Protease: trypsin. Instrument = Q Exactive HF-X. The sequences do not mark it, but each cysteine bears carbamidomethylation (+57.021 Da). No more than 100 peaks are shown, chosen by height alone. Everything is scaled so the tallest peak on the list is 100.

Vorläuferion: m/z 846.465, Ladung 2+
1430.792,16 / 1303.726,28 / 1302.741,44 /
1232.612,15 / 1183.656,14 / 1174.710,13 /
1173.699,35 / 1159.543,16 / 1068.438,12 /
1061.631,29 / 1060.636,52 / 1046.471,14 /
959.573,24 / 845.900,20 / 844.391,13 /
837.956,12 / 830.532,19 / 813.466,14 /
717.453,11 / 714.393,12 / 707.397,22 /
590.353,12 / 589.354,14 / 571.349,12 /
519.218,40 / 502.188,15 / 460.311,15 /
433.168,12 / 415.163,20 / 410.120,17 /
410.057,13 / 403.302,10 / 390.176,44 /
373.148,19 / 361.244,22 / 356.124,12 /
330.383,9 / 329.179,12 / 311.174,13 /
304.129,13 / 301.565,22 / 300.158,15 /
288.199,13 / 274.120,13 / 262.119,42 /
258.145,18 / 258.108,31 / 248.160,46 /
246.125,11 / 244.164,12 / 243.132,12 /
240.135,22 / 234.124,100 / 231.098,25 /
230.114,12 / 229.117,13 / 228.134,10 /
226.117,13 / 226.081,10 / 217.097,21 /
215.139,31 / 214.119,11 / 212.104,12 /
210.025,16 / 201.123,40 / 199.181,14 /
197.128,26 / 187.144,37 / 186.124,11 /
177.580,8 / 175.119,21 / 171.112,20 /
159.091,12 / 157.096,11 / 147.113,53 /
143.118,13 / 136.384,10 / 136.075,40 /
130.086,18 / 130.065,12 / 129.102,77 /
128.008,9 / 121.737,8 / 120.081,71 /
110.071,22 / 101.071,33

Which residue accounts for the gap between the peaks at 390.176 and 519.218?
Spacing 129.042 -> glutamate (E), residue mass 129.043.

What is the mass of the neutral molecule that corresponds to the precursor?
Evaluating 2 × (m/z − 1.00728) gives 1690.915 Da.

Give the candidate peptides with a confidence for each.
NFQELTELKEVLTK
Probability: 99%
Alternative assignments: none close

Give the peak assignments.
imm Q 101.07, imm F 120.08, y1-H2O+ 129.10, y1-NH3+ 130.09, y1+ 147.11, int LT-CO 187.14, int LT-H2O 197.13, int EV-CO 201.12, int LT 215.14, int EV 229.12, int QE-CO 230.11, int TE 231.10, a2+ 234.12, int KE-H2O 240.14, int EL 243.13, y2+ 248.16, int QE 258.11, int KE 258.15, b2+ 262.12, y3+ 361.24, b3-NH3+ 373.15, b3+ 390.18, y4+ 460.31, b4-NH3+ 502.19, b4+ 519.22, y5-H2O+ 571.35, y5+ 589.35, y12-NH3++ 707.40, y6+ 717.45, y7+ 830.53, parent-NH3++ 837.96, y8+ 959.57, y10+ 1173.70, y10+ isotope 1174.71, b10+ 1232.61, y11+ 1302.74, y12+ 1430.79